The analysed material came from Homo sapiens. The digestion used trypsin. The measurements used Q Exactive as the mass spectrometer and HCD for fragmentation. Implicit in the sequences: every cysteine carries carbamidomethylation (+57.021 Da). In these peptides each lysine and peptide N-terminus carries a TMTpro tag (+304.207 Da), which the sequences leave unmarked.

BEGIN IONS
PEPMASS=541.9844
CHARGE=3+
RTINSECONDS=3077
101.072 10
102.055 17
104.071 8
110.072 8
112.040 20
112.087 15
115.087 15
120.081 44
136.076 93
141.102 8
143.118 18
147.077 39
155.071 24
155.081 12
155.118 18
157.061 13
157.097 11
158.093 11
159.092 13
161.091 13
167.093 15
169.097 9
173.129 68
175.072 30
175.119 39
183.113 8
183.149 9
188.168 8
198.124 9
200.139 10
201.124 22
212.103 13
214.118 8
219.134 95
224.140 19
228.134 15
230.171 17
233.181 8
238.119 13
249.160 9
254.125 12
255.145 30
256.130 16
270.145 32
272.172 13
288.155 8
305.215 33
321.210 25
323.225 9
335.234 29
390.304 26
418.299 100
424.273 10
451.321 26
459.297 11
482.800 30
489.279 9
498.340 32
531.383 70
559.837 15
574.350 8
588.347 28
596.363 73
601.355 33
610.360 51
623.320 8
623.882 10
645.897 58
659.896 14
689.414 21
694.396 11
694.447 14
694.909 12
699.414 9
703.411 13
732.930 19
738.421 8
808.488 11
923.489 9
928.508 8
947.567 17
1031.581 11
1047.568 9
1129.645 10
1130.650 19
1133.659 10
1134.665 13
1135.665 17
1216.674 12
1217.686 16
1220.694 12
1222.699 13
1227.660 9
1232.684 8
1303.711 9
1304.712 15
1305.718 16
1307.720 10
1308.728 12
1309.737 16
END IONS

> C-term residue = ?
Leucine or isoleucine, symbol L/I.

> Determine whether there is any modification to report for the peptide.
No modification to report.

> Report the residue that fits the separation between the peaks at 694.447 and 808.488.
They sit 114.041 apart, and that matches asparagine (N) (residue mass 114.043).

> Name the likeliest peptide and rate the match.
LLYNRPGTVSSL [0.99]

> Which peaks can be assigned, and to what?
219.134 (y2+) | 418.299 (b1+) | 531.383 (b2+) | 694.447 (b3+) | 808.488 (b4+) | 482.800 (b5++) | 559.837 (b7++) | 610.360 (b8++) | 659.896 (b9++) | 703.411 (b10++) | 201.124 (y2-H2O+) | 288.155 (y3-H2O+) | 947.567 (b5-NH3+) | 601.355 (b8-H2O++) | 390.304 (a1+) | 238.119 (internal PGT-H2O) | 256.130 (internal PGT) | 112.087 (R-NH3 immonium) | 136.076 (Y immonium) | 305.215 (intact tag)